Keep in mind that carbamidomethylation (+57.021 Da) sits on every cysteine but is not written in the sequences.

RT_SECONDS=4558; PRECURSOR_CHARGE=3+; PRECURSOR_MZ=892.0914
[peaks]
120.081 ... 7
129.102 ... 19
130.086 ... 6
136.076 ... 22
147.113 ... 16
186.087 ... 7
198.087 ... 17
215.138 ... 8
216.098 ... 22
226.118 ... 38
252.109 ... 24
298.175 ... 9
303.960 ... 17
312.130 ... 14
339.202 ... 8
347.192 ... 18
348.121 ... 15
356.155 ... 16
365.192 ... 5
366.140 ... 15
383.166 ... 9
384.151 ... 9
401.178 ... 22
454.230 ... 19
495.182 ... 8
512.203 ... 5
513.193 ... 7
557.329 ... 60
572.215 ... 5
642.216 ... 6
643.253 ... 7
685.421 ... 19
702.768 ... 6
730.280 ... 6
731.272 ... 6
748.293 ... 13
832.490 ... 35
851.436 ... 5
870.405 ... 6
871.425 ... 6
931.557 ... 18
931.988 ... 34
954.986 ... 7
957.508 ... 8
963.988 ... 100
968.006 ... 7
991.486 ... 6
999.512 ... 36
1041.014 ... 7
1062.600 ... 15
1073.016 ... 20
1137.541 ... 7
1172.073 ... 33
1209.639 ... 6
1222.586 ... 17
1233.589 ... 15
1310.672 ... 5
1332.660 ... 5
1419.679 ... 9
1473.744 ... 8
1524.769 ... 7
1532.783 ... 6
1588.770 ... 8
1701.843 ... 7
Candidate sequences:
* GGTNAEM(ox)APQIDYTM(ox)MVFKPIAEK | 0.95
Formula: C116H184N28O38S3; Calculated monoisotopic mass: 2673.2488 Da; Mass error: +1.3 ppm; Explained intensity: 74%; Source protein: RNA 3'-terminal phosphate cyclase (RtcA, Q9D7H3); Position in protein: 123-146
What each peak is: 120.08 immonium F, 129.10 y1-H2O, 130.09 y1-NH3, 136.08 immonium Y, 147.11 y1, 186.09 internal NA, 198.09 b3-H2O, 216.10 b3, 226.12 internal PQ, 312.13 b4-H2O, 339.20 internal PQI, 347.19 y3, 348.12 internal AEM(ox), 383.17 b5-H2O, 384.15 b5-NH3, 401.18 b5, 454.23 internal PQID, 512.20 b6-H2O, 513.19 b6-NH3, 557.33 y5, 685.42 y6, 730.28 b8-H2O, 731.27 b8-NH3, 748.29 b8, 832.49 y7, 851.44 y14++, 931.56 y8, 931.99 y16-CH4SO++, 954.99 y16-H2O++, 963.99 y16++, 999.51 y17++, 1062.60 y9, 1073.02 y18++, 1137.54 y19++, 1209.64 y10, 1310.67 y11, 1473.74 y12, 1524.77 y13-CH4SO, 1588.77 y13, 1701.84 y14

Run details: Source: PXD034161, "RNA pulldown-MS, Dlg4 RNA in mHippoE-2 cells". The sample derives from Mus musculus. Sample conditions: strain: mHippoE-2; material: hippocampal cell line lysate; extract: RNA pulldown, streptavidin-agarose, biotin elution. Proteolysis was carried out with trypsin. Acquisition instrument: Q Exactive HF.